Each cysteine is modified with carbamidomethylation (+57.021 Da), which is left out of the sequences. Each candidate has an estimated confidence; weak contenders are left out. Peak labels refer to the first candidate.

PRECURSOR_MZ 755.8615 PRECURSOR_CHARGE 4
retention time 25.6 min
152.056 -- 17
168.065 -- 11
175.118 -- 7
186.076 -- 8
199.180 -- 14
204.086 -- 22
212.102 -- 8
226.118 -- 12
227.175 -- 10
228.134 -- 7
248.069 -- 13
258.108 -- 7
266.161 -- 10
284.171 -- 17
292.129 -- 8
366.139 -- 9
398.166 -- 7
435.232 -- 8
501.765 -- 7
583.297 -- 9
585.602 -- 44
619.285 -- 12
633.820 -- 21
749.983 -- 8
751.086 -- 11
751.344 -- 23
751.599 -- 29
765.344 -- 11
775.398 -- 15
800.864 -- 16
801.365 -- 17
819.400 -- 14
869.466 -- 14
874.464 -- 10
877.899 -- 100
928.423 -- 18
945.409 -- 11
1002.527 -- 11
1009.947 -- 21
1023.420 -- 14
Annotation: 284.17 [y2]; 765.34 [y14^2]; 877.90 [y16^2]; 585.60 [y16^3]; 928.42 [y17^2]; 619.29 [y17^3]; 1009.95 [y18^2]; 227.18 [b2]; 775.40 [b6]; 874.46 [b7]; 1002.53 [b8]; 266.16 [y2-H2O]; 199.18 [a2]; 751.60 [prec-NH3^4]; 226.12 [internal-PQ]; 228.13 [internal-QV]; 258.11 [internal-QE]; 292.13 [internal-YQ]; 398.17 [internal-PQGD]
Leading candidate: ILQEYQVQYTPQGDSDDGKENQTVHK
Certainty: 90%
Mods: none | Calculated monoisotopic mass: 3019.4159 Da | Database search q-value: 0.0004 | Order not fixed by the main ion series: Q3-Q6, P11-Q12, G13-V24, H25-K26

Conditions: The peptides result from digestion with trypsin. The method of fragmentation was HCD.